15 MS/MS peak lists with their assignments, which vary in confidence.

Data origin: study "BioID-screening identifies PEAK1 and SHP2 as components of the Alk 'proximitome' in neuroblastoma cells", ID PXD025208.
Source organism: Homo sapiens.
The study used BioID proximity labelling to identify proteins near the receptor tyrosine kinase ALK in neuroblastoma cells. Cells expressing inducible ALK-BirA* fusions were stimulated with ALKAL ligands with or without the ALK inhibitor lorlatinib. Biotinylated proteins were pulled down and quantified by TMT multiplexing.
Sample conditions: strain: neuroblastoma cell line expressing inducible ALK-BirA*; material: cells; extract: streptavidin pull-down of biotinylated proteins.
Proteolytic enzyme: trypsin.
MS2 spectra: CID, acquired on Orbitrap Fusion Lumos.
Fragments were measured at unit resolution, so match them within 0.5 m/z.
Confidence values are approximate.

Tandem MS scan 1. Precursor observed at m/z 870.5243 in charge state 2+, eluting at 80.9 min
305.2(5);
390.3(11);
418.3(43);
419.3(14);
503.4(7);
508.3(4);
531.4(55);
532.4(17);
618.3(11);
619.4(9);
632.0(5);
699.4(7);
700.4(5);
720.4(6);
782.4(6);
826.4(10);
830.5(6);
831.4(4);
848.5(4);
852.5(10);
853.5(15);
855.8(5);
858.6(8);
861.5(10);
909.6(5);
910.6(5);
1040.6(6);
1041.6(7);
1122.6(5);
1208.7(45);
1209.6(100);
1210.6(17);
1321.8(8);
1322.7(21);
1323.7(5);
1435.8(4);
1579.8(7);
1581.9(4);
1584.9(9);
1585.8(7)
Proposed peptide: [TMTpro]-LIPAPLPDTTALGR isolated at M+1 [80%]
Precursor neutral mass: 1739.034 Da (M+1 peak)
Fragment matches:
mz,ion
618.3,y6
830.5,y8
1040.6,y10
1208.7,y12
1321.8,y13
418.3,b1
531.4,b2
699.4,b4
909.6,b6
390.3,a1
503.4,a2
419.3,b1 13C
532.4,b2 13C

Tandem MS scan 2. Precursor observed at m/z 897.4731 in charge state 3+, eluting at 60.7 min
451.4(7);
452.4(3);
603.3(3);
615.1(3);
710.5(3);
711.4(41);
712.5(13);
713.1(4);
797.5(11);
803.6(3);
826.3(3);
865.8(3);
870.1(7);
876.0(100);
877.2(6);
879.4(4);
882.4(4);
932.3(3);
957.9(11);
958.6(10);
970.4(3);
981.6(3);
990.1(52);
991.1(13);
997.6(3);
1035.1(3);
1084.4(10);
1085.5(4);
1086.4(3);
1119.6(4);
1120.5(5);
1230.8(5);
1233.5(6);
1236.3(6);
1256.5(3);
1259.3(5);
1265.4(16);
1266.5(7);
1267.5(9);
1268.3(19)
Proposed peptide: [TMTpro]-FQEEMDTVM[Oxidation]K[TMTpro]DPYK[TMTpro] isolated at M+1 [75%]
Precursor neutral mass: 2689.397 Da (M+1 peak)
Fragment matches:
mz,ion
451.4,y1
711.4,y3
826.3,y4
803.6,y8²⁺
1119.6,y13²⁺
1084.4,b6
990.1,b11²⁺
712.5,y3 13C
1085.5,b6 13C

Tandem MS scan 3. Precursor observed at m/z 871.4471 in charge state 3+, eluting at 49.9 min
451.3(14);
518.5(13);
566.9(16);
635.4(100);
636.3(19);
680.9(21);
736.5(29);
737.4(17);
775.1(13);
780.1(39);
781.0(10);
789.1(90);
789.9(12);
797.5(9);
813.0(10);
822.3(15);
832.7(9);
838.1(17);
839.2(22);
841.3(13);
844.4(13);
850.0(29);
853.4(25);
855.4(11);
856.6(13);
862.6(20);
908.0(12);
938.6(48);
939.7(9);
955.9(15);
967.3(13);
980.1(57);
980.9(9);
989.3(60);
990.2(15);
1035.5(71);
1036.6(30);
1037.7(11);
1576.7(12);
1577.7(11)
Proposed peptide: [TMTpro]-TM[Oxidation]IVHDDVESEPAMTPSK[TMTpro] isolated at M+1 [95%]
Theoretical neutral mass: 2610.3166 Da | Intensity explained: 68% | From protein: Mitogen-activated protein kinase kinase kinase kinase 4 (MAP4K4, O95819) | Precursor neutral mass: 2611.319 Da (M+1 peak)
Fragment matches:
mz,ion
451.3,y1
635.4,y3
736.5,y4
1035.5,y7
518.5,y7²⁺
855.4,y13²⁺
566.9,b7²⁺
680.9,b9²⁺
1576.7,b11
789.1,b11²⁺
989.3,b15²⁺
780.1,b11-H2O²⁺
980.1,b15-H2O²⁺
938.6,b14²⁺ or y6
636.3,y3 13C
737.4,y4 13C
1036.6,y7 13C
1577.7,b11 13C

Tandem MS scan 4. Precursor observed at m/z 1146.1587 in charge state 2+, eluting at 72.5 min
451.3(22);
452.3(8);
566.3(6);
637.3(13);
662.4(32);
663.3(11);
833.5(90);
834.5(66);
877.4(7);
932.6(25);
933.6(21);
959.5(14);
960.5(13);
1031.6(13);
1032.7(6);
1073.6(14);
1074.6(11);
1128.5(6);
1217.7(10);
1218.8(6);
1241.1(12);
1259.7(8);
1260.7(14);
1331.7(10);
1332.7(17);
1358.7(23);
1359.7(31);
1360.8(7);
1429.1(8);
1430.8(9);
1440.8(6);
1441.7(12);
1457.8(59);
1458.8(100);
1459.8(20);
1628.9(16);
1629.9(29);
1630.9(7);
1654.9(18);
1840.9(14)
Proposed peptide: [TMTpro]-QTQPTVNWVVPVADK[TMTpro] isolated at M+1 [90%]; or [TMTpro]-Q[Deamidated]TQPTVNWVVPVADK[TMTpro] [5%]
The 1 Da shift has two readings: isotope or deamidation.
Theoretical neutral mass: 2289.2978 Da | Intensity explained: 52% | From protein: Epidermal growth factor receptor substrate 15-like 1 (EPS15L1, Q9UBC2) | Precursor neutral mass: 2290.303 Da (M+1 peak)
Fragment matches (top candidate):
mz,ion
451.3,y1
566.3,y2
637.3,y3
833.5,y5
932.6,y6
1031.6,y7
1217.7,y8
1331.7,y9
1430.8,y10
1628.9,y12
662.4,b3
959.5,b6
1073.6,b7
1259.7,b8
1358.7,b9
1457.8,b10
1840.9,y14-NH3
1440.8,b10-NH3
452.3,y1 13C
663.3,b3 13C
1032.7,y7 13C
1074.6,b7 13C
1218.8,y8 13C

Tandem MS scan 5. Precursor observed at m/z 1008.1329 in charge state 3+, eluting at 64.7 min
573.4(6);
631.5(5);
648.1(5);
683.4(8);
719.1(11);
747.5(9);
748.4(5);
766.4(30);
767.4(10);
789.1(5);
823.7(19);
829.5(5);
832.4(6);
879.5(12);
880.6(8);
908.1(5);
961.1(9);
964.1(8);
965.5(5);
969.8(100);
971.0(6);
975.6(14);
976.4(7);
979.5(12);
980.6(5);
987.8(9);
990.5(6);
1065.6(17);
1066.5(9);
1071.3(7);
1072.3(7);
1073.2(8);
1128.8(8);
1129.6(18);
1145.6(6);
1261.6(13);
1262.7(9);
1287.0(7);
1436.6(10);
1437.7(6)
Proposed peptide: [TMTpro]-EMEHNTVC[Methylthio]AAGTS[Phospho]PVGEIGEEK[TMTpro] [85%]; or [TMTpro]-EMEHNTVC[Methylthio]AAGT[Phospho]SPVGEIGEEK[TMTpro] [10%]
Same sequence; the site is what is uncertain.
Theoretical neutral mass: 3021.3780 Da | Intensity explained: 47% | From protein: Protein SON (SON, P18583) | Precursor neutral mass: 3021.377 Da
Fragment matches (top candidate):
mz,ion
766.4,y4
879.5,y5
1065.6,y7
1261.6,y9
631.5,y9²⁺
829.5,y13²⁺
1145.6,b7
573.4,b7²⁺
683.4,b9²⁺
1436.6,b10
719.1,b10²⁺
747.5,b11²⁺
979.5,b15²⁺
1072.3,b17²⁺
832.4,b13-H3PO4²⁺
975.6,parent-H3PO4³⁺
767.4,y4 13C
880.6,y5 13C
1066.5,y7 13C
1262.7,y9 13C
1437.7,b10 13C

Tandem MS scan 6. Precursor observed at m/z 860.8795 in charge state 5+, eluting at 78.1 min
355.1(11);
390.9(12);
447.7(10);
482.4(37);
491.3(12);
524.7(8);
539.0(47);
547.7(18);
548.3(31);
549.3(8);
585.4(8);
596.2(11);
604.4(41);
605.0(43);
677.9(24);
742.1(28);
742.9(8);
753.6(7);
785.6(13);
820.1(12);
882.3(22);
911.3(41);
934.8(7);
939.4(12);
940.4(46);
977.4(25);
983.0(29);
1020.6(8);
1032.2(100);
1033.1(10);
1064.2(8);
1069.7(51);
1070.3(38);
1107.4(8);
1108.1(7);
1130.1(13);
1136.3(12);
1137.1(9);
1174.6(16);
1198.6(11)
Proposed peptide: [TMTpro]-GPHLANSILFQSSGLTN[Deamidated]GIIEEK[TMTpro]DIHEELPK[TMTpro] [50%]
Precursor neutral mass: 4299.361 Da
Fragment matches:
mz,ion
548.3,y2
585.4,y7²⁺
882.3,y18³⁺
911.3,y19³⁺
940.4,y20³⁺
983.0,y21³⁺
1032.2,y22³⁺
1069.7,y23³⁺
1136.3,y25³⁺
1174.6,y26³⁺
596.2,b3
355.1,b4²⁺
390.9,b5²⁺
447.7,b6²⁺
491.3,b7²⁺
547.7,b8²⁺
604.4,b9²⁺
677.9,b10²⁺
742.1,b11²⁺
785.6,b12²⁺
549.3,y2 13C

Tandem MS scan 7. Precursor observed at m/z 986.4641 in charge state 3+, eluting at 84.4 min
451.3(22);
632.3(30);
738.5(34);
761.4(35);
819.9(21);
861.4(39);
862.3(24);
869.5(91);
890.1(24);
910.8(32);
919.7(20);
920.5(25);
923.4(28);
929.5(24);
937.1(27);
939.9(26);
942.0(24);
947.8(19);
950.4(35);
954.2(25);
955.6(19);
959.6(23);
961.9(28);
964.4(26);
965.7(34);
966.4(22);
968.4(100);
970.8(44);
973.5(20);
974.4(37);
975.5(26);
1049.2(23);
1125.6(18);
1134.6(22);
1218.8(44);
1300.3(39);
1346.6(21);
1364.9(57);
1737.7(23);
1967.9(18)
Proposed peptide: [TMTpro]-GSDSPAADVEIEYVTEEPEIYEPN [90%]
Theoretical neutral mass: 2956.3674 Da | Intensity explained: 41% | From protein: Splicing factor 3B subunit 2 (SF3B2, Q13435) | Precursor neutral mass: 2956.370 Da | Peptide ends: one end was not made by the enzyme
Fragment matches:
mz,ion
861.4,y7
1346.6,b11
738.5,b12²⁺
819.9,b13²⁺
1737.7,b14
869.5,b14²⁺
919.7,b15²⁺
1967.9,b16
1049.2,b17²⁺
1218.8,b20²⁺
1300.3,b21²⁺
1364.9,b22²⁺
973.5,y8-NH3
910.8,b15-H2O²⁺
862.3,y7 13C

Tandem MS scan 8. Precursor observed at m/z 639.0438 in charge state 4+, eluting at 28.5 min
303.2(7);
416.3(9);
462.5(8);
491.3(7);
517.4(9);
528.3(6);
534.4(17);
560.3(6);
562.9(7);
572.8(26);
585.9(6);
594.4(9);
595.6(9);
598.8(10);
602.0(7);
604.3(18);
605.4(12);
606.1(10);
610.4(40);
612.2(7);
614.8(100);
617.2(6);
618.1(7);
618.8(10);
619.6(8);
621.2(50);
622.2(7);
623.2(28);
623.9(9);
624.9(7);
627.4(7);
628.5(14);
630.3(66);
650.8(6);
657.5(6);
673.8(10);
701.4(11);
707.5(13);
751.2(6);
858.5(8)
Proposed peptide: [TMTpro]-RNSYRGHES[Phospho]EDSM[Oxidation]STLAGR [35%]; or [TMTpro]-RNSYRGHESEDS[Phospho]M[Oxidation]STLAGR [30%]; or [TMTpro]-RNSY[Phospho]RGHESEDSM[Oxidation]STLAGR [15%]; or [TMTpro]-RNS[Phospho]YRGHESEDSM[Oxidation]STLAGR [10%]
Same sequence; the site is what is uncertain.
From protein: Neogenin (NEO1, Q92859) | Precursor neutral mass: 2552.146 Da
Fragment matches (top candidate):
mz,ion
303.2,y3
416.3,y4
517.4,y5
604.3,y6
534.4,b10³⁺
858.5,b11²⁺
572.8,b11³⁺
614.8,parent-H3PO4⁴⁺

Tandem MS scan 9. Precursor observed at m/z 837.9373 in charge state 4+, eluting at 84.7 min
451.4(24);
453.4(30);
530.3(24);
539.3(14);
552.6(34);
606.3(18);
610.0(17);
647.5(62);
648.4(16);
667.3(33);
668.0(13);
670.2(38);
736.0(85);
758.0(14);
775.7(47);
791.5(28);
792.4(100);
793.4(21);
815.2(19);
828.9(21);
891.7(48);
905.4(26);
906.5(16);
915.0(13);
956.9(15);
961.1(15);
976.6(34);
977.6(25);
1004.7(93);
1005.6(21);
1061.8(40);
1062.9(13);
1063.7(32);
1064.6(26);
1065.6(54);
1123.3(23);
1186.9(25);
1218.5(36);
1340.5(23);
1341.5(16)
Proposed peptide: [TMTpro]-DADWLATC[Methylthio]NPEVVLHDDGYK[TMTpro]K[TMTpro] isolated at M+1 [98%]
Theoretical neutral mass: 3346.7148 Da | Intensity explained: 70% | From protein: Chromodomain-helicase-DNA-binding protein 6 (CHD6, Q8TD26) | Precursor neutral mass: 3347.720 Da (M+1 peak)
Fragment matches:
mz,ion
451.4,y1
552.6,y4²⁺
610.0,y5²⁺
736.0,y7²⁺
891.7,y10²⁺
1004.7,y12²⁺
670.2,y12³⁺
1061.8,y13²⁺
758.0,y14³⁺
1186.9,y15²⁺
791.5,y15³⁺
815.2,y16³⁺
915.0,y18³⁺
606.3,b3
792.4,b4
905.4,b5
453.4,b5²⁺
976.6,b6
539.3,b7²⁺
1340.5,b9
1065.6,b16²⁺
1123.3,b17²⁺
793.4,b4 13C
906.5,b5 13C
977.6,b6 13C
1341.5,b9 13C

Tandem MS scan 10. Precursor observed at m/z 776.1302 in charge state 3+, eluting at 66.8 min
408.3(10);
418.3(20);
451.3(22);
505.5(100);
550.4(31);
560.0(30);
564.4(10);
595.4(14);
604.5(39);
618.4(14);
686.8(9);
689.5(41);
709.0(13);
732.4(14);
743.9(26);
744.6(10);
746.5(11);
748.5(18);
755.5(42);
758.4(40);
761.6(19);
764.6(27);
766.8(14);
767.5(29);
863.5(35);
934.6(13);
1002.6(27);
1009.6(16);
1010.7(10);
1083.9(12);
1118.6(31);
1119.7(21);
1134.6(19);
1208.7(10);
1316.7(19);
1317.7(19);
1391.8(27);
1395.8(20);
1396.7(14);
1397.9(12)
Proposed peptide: [TMTpro]-VTSTNPLTPTPPPPVAK[TMTpro] isolated at M+1 [45%]; or [TMTpro]-VRATLGSQTSAWSILK[TMTpro] [15%]
More than one peptide fits the precursor and some of the fragments.
Precursor neutral mass: 2325.369 Da (M+1 peak)
Fragment matches (top candidate):
mz,ion
451.3,y1
408.3,y5²⁺
1009.6,y7
604.5,y9²⁺
1118.6,b8
560.0,b8²⁺
1316.7,b10
595.4,y9-H2O²⁺
1395.8,b11-H2O
564.4,a3
505.5,y7²⁺ or b2
1010.7,y7 13C
1119.7,b8 13C
1317.7,b10 13C
1396.7,b11-H2O 13C

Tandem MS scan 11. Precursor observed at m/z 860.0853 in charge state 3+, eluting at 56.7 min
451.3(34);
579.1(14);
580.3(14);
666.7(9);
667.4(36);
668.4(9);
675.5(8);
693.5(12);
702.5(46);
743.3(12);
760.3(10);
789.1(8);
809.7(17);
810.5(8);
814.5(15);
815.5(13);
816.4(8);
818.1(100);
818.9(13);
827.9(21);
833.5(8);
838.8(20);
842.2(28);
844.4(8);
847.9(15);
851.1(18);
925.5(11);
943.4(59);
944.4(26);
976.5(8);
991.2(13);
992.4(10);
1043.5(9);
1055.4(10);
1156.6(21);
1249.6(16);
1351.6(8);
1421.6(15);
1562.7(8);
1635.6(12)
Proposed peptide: [TMTpro]-AVEEEEEETANVEM[Oxidation]SEK[TMTpro] isolated at M+1 [99%]
Theoretical neutral mass: 2576.2297 Da | Intensity explained: 60% | From protein: Microtubule-associated protein 1A (MAP1A, P78559) | Precursor neutral mass: 2577.234 Da (M+1 peak)
Fragment matches:
mz,ion
451.3,y1
580.3,y2
667.4,y3
814.5,y4
943.4,y5
1156.6,y7
579.1,y7²⁺
1249.6,b8
1421.6,b10
818.1,b12²⁺
925.5,y5-H2O
844.4,b5-H2O
666.7,b9-H2O²⁺
702.5,b10-H2O²⁺
668.4,y3 13C
944.4,y5 13C

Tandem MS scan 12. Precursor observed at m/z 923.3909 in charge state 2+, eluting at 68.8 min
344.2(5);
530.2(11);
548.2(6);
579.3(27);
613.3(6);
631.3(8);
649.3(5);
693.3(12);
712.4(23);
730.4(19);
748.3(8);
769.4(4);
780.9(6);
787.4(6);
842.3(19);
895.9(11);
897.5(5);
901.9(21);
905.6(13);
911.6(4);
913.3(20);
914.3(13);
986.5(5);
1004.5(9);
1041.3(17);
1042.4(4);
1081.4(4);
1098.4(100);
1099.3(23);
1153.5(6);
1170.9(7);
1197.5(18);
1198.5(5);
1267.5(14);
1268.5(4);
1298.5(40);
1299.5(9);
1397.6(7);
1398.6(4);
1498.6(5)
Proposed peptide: SPYTVTVGQAC[Methylthio]NPSAC[Methylthio]R [99%]
Theoretical neutral mass: 1844.7678 Da | Intensity explained: 78% | From protein: Filamin-A (FLNA, P21333) | Precursor neutral mass: 1844.767 Da
Fragment matches:
mz,ion
579.3,y5
693.3,y6
842.3,y7
913.3,y8
1041.3,y9
1098.4,y10
1197.5,y11
1298.5,y12
1397.6,y13
1498.6,y14
548.2,b5
649.3,b6
748.3,b7
1004.5,b10
1153.5,b11
1267.5,b12
1081.4,y10-NH3
530.2,b5-H2O
631.3,b6-H2O
730.4,b7-H2O
787.4,b8-H2O
986.5,b10-H2O
1042.4,y9 13C
1099.3,y10 13C
1198.5,y11 13C
1268.5,b12 13C
1299.5,y12 13C
1398.6,y13 13C

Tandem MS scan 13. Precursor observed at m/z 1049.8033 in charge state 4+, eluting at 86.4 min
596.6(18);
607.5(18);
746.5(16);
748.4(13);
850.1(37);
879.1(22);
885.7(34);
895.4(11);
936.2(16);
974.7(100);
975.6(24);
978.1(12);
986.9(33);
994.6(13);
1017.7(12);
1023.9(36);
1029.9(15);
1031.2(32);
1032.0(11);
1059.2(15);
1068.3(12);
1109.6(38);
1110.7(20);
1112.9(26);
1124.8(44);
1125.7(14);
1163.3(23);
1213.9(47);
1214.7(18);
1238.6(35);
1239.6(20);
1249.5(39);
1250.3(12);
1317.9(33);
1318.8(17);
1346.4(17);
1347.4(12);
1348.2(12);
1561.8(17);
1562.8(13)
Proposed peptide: [TMTpro]-TENVFVDEPLIHATTYIPLMDNADSSPVVDK[TMTpro]R isolated at M+1 [98%]
Theoretical neutral mass: 4194.1804 Da | Intensity explained: 81% | From protein: Kinectin (KTN1, Q86UP2) | Precursor neutral mass: 4195.184 Da (M+1 peak)
Fragment matches:
mz,ion
607.5,y2
1017.7,y6
596.6,y8²⁺
746.5,y11²⁺
974.7,y15²⁺
1031.2,y16²⁺
1112.9,y17²⁺
1163.3,y18²⁺
1213.9,y19²⁺
1249.5,y20²⁺
1317.9,y21²⁺
879.1,y21³⁺
1029.9,y25³⁺
748.4,b4
895.4,b5
994.6,b6
1109.6,b7
1238.6,b8
1561.8,b11
850.1,b12²⁺
885.7,b13²⁺
936.2,b14²⁺
1124.8,b17²⁺
1059.2,b16-H2O²⁺
986.9,y24³⁺ or b15²⁺
1068.3,b16²⁺ or y26³⁺
1110.7,b7 13C
1239.6,b8 13C
1562.8,b11 13C

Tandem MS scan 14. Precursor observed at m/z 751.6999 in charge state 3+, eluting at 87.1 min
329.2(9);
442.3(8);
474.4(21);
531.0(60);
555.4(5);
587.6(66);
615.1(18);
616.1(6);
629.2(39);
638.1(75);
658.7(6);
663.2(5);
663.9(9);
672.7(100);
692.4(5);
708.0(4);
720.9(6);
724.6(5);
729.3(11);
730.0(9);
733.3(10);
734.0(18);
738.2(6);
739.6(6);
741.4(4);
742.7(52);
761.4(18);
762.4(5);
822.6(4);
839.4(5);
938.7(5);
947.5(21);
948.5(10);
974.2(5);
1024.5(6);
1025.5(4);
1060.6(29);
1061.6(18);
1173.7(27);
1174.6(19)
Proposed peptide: [TMTpro]-LFSM[Oxidation]ENWGGATFDVAMR isolated at M+1 [65%]; or [TMTpro]-LFSMENW[Oxidation]GGATFDVAMR isolated at M+1 [5%]
Same sequence; the site is what is uncertain.
Precursor neutral mass: 2252.078 Da (M+1 peak)
Fragment matches (top candidate):
mz,ion
738.2,y6
839.4,y7
615.1,b7²⁺
938.7,b14²⁺
974.2,b15²⁺

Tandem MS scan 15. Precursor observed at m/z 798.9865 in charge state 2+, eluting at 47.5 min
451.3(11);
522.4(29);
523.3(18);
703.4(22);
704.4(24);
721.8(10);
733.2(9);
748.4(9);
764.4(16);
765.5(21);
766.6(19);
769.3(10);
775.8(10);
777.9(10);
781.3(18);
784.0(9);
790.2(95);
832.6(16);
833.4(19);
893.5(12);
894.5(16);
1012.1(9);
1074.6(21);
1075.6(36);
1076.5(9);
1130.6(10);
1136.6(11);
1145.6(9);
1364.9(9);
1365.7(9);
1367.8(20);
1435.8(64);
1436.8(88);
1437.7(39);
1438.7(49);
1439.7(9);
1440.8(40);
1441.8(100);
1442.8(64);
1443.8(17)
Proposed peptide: [TMTpro]-RLEELEAK[TMTpro] isolated at M+1 [95%]
Theoretical neutral mass: 1594.9540 Da | Intensity explained: 13% | From protein: Eukaryotic translation initiation factor 5B (EIF5B, O60841) | Precursor neutral mass: 1595.958 Da (M+1 peak)
Fragment matches:
mz,ion
451.3,y1
522.4,y2
764.4,y4
893.5,y5
703.4,b3
832.6,b4
1074.6,b6
1145.6,b7